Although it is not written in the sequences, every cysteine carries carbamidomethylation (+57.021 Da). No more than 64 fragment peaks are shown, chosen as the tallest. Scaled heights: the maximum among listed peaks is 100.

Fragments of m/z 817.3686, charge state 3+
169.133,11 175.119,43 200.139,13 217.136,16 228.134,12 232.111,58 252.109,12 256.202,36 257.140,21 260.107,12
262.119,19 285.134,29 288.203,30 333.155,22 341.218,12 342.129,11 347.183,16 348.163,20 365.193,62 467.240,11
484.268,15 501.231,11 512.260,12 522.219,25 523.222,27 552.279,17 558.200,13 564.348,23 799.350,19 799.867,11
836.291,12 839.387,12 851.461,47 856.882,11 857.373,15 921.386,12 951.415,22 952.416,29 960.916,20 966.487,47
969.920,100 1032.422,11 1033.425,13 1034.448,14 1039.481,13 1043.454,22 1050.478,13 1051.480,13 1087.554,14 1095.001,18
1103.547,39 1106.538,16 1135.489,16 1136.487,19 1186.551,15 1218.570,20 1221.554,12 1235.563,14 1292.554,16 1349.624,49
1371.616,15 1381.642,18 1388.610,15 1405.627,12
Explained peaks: 175.119 is y1; 288.203 is y2; 564.348 is y4; 851.461 is y7; 966.487 is y8; 1103.547 is y9; 552.279 is y9 2+; 1218.570 is y10; 1381.642 is y11; 921.386 is y15 2+; 969.920 is y16 2+; 1043.454 is y17 2+; 228.134 is b2; 365.193 is b3; 512.260 is b4; 960.916 is y16-H2O 2+; 1034.448 is y17-H2O 2+; 347.183 is b3-H2O; 348.163 is b3-NH3; 200.139 is a2; 484.268 is a4; 252.109 is int. NH; 257.140 is int. HF-CO; 285.134 is int. HF; 342.129 is int. PED; 558.200 is int. PEDTD
Possible sequences:
* INHFPEDTDYDHDSAEYLLR, 99%
Calculated monoisotopic mass: 2449.0822 Da
Cleavages seen: 12 of 19
From protein: Voltage-dependent calcium channel gamma-8 subunit (Cacng8, Q8VHW2)
Taxon: Mus musculus
Order taken from the database: I1-N2, E6-D9, S14-E16, Y17-L18

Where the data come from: In terms of species, the sample is from Mus musculus. Conditions of this sample: genotype: wild type. The proteins had been digested by trypsin. Measured on Q Exactive Plus (HCD).